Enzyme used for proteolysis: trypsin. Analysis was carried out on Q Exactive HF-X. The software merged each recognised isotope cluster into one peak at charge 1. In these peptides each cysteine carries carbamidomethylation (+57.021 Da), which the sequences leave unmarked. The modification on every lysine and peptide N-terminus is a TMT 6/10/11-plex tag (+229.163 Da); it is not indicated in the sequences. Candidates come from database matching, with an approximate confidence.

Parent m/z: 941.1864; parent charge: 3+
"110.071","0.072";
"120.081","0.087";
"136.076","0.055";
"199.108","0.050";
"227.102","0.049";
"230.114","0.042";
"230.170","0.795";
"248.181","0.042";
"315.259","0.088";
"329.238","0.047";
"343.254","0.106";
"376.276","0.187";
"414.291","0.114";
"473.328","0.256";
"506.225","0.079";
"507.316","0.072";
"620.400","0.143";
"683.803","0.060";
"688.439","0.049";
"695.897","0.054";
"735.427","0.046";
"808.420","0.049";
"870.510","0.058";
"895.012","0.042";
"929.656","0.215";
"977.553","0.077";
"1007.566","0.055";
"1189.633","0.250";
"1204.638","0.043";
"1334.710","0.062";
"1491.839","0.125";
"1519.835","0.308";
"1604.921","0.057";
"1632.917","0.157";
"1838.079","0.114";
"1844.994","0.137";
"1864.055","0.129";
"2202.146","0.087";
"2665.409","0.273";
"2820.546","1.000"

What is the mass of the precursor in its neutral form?
(m/z − 1.00728) × 3 = 2820.537 Da.

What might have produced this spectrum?
IAFSCPQKELPDLEDLMK (99%)

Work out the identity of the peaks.
230.170 -> whole tag, 1519.835 -> b(9), 1189.633 -> y(8), 376.276 -> y(1), 1632.917 -> b(10), 620.400 -> y(3), 1844.994 -> b(12), 1491.839 -> a(9), 414.291 -> b(2), 343.254 -> b(1), 315.259 -> a(1), 120.081 -> imm F, 2202.146 -> b(15), 977.553 -> y(6), 507.316 -> y(2), 1604.921 -> a(10), 1007.566 -> y(13)^2+, 695.897 -> b(8)^2+, 808.420 -> b(5), 735.427 -> y(4), 1204.638 -> y(16)^2+, 895.012 -> y(11)^2+

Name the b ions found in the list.
b1, b2, b5, b8, b9, b10, b12 and b15.

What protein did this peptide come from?
Glyoxalase domain-containing protein 4 (GLOD4, Q9HC38), residues 217 to 234.